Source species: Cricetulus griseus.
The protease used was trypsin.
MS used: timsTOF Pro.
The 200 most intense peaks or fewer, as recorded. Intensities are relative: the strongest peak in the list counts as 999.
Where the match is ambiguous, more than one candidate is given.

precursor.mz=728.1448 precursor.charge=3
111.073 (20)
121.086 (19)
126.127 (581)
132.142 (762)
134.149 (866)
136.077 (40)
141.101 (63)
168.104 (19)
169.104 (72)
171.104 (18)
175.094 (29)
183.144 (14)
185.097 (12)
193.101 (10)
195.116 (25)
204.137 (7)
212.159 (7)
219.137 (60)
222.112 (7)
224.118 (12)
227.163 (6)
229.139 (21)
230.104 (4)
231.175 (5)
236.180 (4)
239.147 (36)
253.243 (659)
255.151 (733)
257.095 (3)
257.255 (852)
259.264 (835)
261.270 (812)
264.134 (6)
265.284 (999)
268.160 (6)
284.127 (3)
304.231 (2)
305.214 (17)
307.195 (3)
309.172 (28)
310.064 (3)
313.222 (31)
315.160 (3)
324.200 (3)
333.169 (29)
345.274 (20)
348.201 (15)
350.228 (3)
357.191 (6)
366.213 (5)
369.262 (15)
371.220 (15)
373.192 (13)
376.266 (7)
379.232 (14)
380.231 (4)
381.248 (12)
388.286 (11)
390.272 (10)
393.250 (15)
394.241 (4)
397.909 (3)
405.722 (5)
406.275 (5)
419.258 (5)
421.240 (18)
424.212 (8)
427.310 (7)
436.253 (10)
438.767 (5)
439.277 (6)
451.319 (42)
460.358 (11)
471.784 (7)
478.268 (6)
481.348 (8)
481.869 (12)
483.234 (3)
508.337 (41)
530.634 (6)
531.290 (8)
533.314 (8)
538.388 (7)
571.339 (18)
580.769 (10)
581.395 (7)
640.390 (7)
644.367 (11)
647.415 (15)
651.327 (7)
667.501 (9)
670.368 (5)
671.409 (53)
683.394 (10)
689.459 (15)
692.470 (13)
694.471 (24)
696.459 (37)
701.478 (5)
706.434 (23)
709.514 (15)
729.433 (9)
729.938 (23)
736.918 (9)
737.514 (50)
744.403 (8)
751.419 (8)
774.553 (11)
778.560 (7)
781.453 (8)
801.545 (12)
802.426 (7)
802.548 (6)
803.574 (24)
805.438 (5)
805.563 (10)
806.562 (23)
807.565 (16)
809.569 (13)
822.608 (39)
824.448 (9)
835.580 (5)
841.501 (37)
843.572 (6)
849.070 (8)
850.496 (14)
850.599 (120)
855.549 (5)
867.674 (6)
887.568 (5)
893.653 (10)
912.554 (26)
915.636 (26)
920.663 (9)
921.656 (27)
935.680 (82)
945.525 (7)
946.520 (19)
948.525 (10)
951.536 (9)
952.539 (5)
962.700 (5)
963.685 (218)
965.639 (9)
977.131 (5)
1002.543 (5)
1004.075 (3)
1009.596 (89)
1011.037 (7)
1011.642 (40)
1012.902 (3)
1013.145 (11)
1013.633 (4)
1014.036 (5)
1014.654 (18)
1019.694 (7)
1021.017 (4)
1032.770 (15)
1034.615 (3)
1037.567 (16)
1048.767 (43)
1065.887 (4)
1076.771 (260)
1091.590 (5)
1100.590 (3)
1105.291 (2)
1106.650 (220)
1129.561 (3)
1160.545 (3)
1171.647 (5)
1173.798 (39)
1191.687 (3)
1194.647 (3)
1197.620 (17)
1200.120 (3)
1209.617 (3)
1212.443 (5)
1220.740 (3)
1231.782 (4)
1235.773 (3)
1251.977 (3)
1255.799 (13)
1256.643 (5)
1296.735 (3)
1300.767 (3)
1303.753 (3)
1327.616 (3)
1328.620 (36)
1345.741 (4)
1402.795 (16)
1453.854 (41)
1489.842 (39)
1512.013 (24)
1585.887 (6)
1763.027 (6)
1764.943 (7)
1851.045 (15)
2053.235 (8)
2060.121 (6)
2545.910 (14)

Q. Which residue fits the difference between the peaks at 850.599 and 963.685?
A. The interval measures 113.086 and matches leucine or isoleucine (L/I), residue mass 113.084.

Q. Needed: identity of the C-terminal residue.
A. Lysine, symbol K.

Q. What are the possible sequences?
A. [+304.2071]-K[+304.2071]LIIPPALGYGK[+304.2071], 0.99

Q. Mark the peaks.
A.
126.127 → tag reporter
132.142 → tag reporter
134.149 → tag reporter
136.077 → immonium Y
305.214 → cleaved tag
369.262 → b1++
451.319 → y1
508.337 → y2
671.409 → y3
709.514 → a1
737.514 → b1
822.608 → a2
841.501 → y5
850.599 → b2
912.554 → y6
935.680 → a3
963.685 → b3
1009.596 → y7
1048.767 → a4
1076.771 → b4
1106.650 → y8
1512.013 → b9